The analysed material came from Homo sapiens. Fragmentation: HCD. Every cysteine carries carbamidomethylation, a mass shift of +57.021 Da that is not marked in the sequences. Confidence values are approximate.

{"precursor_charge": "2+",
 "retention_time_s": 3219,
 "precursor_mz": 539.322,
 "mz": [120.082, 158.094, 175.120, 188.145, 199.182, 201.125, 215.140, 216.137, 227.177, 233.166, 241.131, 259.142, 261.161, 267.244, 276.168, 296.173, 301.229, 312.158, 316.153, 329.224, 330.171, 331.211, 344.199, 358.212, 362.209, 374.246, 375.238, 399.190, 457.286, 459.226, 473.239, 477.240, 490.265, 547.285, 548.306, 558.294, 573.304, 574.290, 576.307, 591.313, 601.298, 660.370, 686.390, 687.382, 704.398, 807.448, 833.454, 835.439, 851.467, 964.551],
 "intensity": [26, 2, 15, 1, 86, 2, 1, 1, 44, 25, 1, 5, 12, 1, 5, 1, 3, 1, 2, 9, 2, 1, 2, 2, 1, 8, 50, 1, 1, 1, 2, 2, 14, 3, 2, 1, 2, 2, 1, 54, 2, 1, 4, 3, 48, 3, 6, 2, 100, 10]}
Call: ILFLTDVTR
Confidence in the match: 0.99
Elemental formula: C50H84N12O14
Matched intensity: 93%
Source protein: Enolase-phosphatase E1 (ENOPH1, Q9UHY7)
Species: Homo sapiens
Precursor neutral mass: 1076.629 Da
Order not fixed by the main ion series: none
Fragment ions:
120.082	imm. F
158.094	y1-NH3
175.120	y1
199.182	a2
201.125	int. VT
215.140	int. LT
227.177	b2
233.166	int. LF-CO
259.142	y2-NH3
261.161	int. LF
276.168	y2
312.158	int. LTD-H2O
316.153	int. TDV
330.171	int. LTD
344.199	int. FLT-H2O
358.212	y3-NH3
362.209	int. FLT
374.246	b3
375.238	y3
473.239	y4-NH3
477.240	int. FLTD
490.265	y4
573.304	y5-H2O
574.290	y5-NH3
591.313	y5
686.390	y6-H2O
704.398	y6
833.454	y7-H2O
851.467	y7
964.551	y8